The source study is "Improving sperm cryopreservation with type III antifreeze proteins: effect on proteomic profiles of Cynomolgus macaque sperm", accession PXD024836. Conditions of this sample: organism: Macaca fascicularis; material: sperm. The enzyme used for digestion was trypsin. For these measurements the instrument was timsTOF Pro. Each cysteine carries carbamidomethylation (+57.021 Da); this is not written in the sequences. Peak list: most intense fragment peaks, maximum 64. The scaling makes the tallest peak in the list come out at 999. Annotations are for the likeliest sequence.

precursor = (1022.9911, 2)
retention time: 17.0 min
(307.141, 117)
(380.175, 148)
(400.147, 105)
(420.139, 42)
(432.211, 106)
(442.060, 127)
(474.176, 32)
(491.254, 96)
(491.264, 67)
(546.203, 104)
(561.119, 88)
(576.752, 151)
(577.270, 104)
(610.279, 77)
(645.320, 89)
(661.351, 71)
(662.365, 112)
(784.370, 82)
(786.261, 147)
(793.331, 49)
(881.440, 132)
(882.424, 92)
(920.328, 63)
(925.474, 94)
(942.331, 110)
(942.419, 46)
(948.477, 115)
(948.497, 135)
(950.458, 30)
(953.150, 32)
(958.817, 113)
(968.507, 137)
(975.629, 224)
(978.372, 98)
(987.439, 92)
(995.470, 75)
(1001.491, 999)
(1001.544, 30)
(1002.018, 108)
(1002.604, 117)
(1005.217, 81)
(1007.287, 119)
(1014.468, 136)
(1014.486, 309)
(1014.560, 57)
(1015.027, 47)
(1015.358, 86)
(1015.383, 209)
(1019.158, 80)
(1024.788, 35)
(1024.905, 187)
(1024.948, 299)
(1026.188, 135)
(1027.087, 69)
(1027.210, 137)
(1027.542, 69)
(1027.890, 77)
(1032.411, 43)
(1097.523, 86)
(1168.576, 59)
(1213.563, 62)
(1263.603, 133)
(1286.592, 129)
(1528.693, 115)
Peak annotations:
- y2, 307.141
- y4, 491.264
- y9, 948.477
- y12, 1263.603
- b6, 645.320
- b8, 881.440
- b10, 1097.523
- b9-H2O, 950.458
- precursor-NH3^2+, 1014.486
What it could be:
1) AVK[Carbamyl]SSEHVSEGETAVLACK [0.20]
2) [Carbamyl]-AVKSSEHVSEGETAVLACK [0.15]
3) something unlisted [0.65]